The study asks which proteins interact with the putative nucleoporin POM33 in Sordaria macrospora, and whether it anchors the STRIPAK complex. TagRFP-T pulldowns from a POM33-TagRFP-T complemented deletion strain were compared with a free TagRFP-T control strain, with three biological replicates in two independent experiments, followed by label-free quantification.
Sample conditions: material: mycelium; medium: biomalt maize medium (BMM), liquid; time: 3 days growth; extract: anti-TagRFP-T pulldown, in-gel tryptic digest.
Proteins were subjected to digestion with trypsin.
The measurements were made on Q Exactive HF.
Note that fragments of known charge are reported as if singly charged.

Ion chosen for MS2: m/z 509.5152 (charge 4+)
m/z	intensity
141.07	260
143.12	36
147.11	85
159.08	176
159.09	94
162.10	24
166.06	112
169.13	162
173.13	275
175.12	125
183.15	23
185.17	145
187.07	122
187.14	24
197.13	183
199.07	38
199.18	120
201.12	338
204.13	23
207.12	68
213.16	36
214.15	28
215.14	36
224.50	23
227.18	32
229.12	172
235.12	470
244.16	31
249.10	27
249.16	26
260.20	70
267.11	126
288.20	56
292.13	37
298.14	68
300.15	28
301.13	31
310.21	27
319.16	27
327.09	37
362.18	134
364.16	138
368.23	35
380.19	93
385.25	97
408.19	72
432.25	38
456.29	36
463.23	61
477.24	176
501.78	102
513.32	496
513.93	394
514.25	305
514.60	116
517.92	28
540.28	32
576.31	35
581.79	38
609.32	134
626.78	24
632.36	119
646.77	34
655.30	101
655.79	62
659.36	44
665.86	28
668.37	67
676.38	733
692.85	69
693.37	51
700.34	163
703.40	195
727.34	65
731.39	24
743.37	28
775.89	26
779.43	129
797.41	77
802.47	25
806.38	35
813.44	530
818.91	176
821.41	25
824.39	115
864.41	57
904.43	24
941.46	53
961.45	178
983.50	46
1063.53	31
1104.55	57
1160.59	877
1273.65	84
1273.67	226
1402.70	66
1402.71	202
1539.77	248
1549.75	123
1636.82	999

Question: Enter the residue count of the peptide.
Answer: It has 18 residues.

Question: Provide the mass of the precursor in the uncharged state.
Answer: From (m/z − 1.00728) × 4 we get 2034.032 Da.

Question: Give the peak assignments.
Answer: y1 +R = 175.12, y2 +I = 288.20, y3 +P = 385.25, y4 +A = 456.29, y5 +G = 513.32, y6 +Y = 676.38, y7 +H = 813.44, y9 +SY = 1063.53, y10 +P = 1160.59, y11 +L = 1273.67, y12 +E = 1402.71, y13 +H = 1539.77, y13+++ = 513.93, y14 +P = 1636.82, y14++ = 818.91, b2 +AD = 187.07, b3 +I = 300.15, y3-NH3 = 368.23, y12-H2O++ = 692.85, a2 = 159.08, internal-VP-CO = 169.13, internal-IV-CO = 185.17, internal-VP = 197.13, internal-DI-CO = 201.12, internal-PH-CO = 207.12, internal-IV = 213.16, internal-DI = 229.12, internal-PH = 235.12, internal-HE-H2O = 249.10, internal-HE = 267.11, internal-YGA = 292.13, internal-YH = 301.13, internal-IVP = 310.21, internal-HEL-H2O = 362.18, internal-PHE = 364.16, internal-HEL = 380.19, internal-PHEL = 477.24

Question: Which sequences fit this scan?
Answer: {"ADIVPHELPSYHYGAPIR": 0.99}

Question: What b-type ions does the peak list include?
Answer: b2 and b3.